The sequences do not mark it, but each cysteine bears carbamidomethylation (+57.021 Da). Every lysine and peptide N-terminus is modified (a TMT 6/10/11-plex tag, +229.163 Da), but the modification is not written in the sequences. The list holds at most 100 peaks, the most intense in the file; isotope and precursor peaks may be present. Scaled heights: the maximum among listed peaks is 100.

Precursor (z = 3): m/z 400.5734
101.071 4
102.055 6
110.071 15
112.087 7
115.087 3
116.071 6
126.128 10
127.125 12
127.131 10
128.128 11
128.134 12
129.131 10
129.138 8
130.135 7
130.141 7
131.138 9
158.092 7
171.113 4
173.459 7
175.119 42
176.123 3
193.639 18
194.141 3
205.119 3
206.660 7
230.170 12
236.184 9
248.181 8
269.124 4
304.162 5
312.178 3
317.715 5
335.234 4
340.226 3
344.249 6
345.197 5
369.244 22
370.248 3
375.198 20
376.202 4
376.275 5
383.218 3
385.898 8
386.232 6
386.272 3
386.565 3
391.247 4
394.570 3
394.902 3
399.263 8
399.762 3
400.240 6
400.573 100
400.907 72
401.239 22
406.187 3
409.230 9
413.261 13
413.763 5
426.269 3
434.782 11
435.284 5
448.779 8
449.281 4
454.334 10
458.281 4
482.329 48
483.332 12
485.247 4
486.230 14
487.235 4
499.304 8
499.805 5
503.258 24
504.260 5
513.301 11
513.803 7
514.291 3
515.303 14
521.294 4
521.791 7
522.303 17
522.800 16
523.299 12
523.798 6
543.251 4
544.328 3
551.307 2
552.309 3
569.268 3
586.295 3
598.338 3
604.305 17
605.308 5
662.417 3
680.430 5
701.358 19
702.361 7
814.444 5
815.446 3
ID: RLPTQAER, 99%
PTMs: only the fixed ones; Calculated monoisotopic mass: 1198.6985 Da; Error: -0.1 ppm; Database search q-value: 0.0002; Residues whose order the peaks leave open: none
Peak annotations: 400.573 = parent^3; 400.907 = parent^3 isotope; 482.329 = b2-17; 175.119 = y1; 503.258 = y4; 401.239 = parent^3 2nd isotope; 375.198 = y3; 701.358 = y6; 193.639 = b1^2; 604.305 = y5; 486.230 = y4-17; 413.261 = b5^2; 483.332 = b2-17 isotope; 128.134 = reporter; 230.170 = whole tag; 127.125 = reporter; 128.128 = reporter; 513.301 = b7^2; 127.131 = reporter; 129.131 = reporter; 126.128 = reporter; 131.138 = reporter; 448.779 = b6^2; 129.138 = reporter; 112.087 = immonium R-17; 158.092 = y1-17; 702.361 = y6 isotope; 130.141 = reporter; 130.135 = reporter; 513.803 = b7^2 isotope; 102.055 = immonium E; 814.444 = y7; 504.260 = y4 isotope; 605.308 = y5 isotope; 680.430 = b4-17; 304.162 = y2; 413.763 = b5^2 isotope; 101.071 = immonium Q; 487.235 = y4-17 isotope; 449.281 = b6^2 isotope; 376.202 = y3 isotope; 485.247 = y4-18; 586.295 = y5-18; 386.272 = b1; 394.570 = parent-18^3; 394.902 = parent-18^3 isotope; 340.226 = b4-18^2; 194.141 = b1^2 isotope; 815.446 = y7 isotope; 176.123 = y1 isotope

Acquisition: The sample derives from Homo sapiens. Recorded for this sample: material: sperm from semen; clinical group: normal. Protein cleavage by trypsin. Setup: Orbitrap Fusion, HCD.